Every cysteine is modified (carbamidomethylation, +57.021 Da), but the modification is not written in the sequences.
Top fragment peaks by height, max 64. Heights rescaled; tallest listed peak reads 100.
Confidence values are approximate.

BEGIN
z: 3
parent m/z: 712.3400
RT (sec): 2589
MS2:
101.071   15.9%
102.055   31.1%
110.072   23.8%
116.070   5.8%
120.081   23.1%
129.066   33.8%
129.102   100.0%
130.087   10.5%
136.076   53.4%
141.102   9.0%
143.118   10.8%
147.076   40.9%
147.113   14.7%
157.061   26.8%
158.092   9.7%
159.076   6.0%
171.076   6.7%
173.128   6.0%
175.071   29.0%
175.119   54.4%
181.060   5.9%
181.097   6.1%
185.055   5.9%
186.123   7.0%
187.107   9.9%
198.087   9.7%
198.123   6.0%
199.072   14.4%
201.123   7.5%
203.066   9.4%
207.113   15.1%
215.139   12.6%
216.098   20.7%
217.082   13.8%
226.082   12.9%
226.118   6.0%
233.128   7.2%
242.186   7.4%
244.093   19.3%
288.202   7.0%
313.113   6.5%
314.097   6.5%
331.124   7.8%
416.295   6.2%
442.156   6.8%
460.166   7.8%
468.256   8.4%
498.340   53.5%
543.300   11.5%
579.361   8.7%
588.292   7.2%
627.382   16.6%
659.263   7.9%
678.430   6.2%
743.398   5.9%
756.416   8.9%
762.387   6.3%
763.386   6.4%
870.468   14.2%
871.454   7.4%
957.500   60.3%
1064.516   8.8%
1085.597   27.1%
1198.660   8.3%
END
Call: SSSDTNESEIKSNEEPLLR (99%)
Modified residues: none | Molecular formula: C86H143N25O38 | Monoisotopic mass: 2134.0026 Da | Share of listed intensity explained: 41% | Precursor neutral mass: 2133.998 Da
Annotation:
y8 957.500
y1 175.119
y4 498.340
a2 147.076
imm. E 102.055
b2 175.071
y9 1085.597
b2-H2O 157.061
b3-H2O 244.093
y5 627.382
y7 870.468
y9^2 543.300
y1-NH3 158.092
DTN internal 331.124
b5-H2O 460.166
y2 288.202
DTN-H2O internal 313.113

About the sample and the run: Sample from Homo sapiens. The sample: strain: HUVEC (primary human umbilical vein endothelial cells); material: endothelial cells; extract: cytoplasmic protein fraction; treatment: untreated control; method: Q Exactive, data-dependent acquisition, label-free. Protease used: trypsin. Fragmentation used: HCD.